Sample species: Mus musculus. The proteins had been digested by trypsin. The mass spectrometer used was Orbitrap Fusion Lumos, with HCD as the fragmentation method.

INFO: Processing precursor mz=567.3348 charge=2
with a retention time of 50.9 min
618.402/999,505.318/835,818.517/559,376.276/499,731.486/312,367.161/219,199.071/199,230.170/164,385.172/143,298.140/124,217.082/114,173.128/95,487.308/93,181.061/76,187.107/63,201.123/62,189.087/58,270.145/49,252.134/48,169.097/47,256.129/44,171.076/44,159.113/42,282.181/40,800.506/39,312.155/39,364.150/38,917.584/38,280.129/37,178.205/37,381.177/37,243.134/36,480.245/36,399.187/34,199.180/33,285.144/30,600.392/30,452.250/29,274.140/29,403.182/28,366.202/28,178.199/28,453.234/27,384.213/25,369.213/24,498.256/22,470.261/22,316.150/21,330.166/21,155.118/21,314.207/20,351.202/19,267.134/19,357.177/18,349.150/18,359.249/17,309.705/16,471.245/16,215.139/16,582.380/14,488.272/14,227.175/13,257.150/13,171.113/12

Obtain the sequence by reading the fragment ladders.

Precursor at m/z 567.3348 and 2+, hence neutral mass 1132.655 Da.

y ladder as read from the C-terminus, with water plus a proton (19.018) as the base:
y1 376.276: +357.258 = K(+229.16)
y2 505.318: +129.042 = E
y3 618.402: +113.084 = L/I
y4 731.486: +113.084 = L/I
y5 818.517: +87.031 = S
y6 917.584: +99.067 = V
Intact peptide (MH+) less the final y ion: 216.08 = a gap that fits D + T, or E + S (order open)

b series from the N-terminal end, starting value H+ (1.007):
b2 217.082: +216.075 = a gap that fits D + T, or E + S (order open)
b3 316.150: +99.068 = V
b4 403.182: +87.032 = S

That gives [216.075 Da]VSLLEK(+229.16); these steps do not settle the rest. Each L may be isoleucine.

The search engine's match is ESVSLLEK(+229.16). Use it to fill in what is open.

216.075: ES, 216.075 by calculation
The whole peptide comes to 1132.654 Da, against 1132.655 measured.

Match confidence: almost certain
Peaks accounted for: 376.276 -> y1, 505.318 -> y2, 618.402 -> y3, 731.486 -> y4, 818.517 -> y5, 917.584 -> y6, 217.082 -> b2, 316.150 -> b3, 403.182 -> b4, 359.249 -> y1-NH3, 487.308 -> y2-H2O, 600.392 -> y3-H2O, 800.506 -> y5-H2O, 199.071 -> b2-H2O, 298.140 -> b3-H2O, 385.172 -> b4-H2O, 498.256 -> b5-H2O, 189.087 -> a2, 159.113 -> SV-CO internal, 169.097 -> SV-H2O internal, 173.128 -> SL-CO internal, 187.107 -> SV internal, 199.180 -> LL-CO internal, 201.123 -> SL internal, 215.139 -> LE-CO internal, 227.175 -> LL internal, 243.134 -> LE internal, 256.129 -> SVS-H2O internal, 274.140 -> SVS internal, 314.207 -> SLL internal, 230.170 -> intact tag